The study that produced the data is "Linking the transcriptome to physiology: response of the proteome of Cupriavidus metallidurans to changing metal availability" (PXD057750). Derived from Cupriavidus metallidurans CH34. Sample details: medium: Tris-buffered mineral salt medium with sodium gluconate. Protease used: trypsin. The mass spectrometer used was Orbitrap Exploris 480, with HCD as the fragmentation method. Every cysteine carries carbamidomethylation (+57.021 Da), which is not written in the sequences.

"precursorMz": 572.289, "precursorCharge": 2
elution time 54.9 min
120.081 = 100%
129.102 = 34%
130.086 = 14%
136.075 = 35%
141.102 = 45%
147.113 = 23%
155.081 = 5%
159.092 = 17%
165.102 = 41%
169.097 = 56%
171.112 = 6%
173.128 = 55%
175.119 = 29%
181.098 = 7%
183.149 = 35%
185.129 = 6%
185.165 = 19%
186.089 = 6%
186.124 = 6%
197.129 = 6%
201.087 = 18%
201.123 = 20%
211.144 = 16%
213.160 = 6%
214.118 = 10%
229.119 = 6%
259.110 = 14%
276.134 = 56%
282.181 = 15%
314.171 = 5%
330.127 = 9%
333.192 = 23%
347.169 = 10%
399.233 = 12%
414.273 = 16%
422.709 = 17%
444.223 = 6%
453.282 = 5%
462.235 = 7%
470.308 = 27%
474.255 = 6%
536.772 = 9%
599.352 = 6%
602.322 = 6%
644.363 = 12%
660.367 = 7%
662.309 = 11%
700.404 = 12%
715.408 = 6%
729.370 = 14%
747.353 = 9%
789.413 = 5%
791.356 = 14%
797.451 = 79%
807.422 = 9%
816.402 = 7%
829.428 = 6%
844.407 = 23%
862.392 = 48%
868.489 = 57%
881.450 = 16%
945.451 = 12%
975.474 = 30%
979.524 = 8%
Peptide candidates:
* APLAEAEEWK, probability 99%
Calculated mass: 1142.5608 Da; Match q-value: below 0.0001; Protein: Ferredoxin (fdxA, Q1LKJ8); Neutral mass: 1142.563 Da
Labelled peaks: {"y1-H2O": 129.102, "y1-NH3": 130.086, "a2": 141.102, "y1": 147.113, "immonium W": 159.092, "b2": 169.097, "b3": 282.181, "internal LAE": 314.171, "internal EAE": 330.127, "y2": 333.192, "y3-H2O": 444.223, "y3": 462.235, "y9++": 536.772, "y5": 662.309, "y6": 791.356, "y7": 862.392, "y8": 975.474}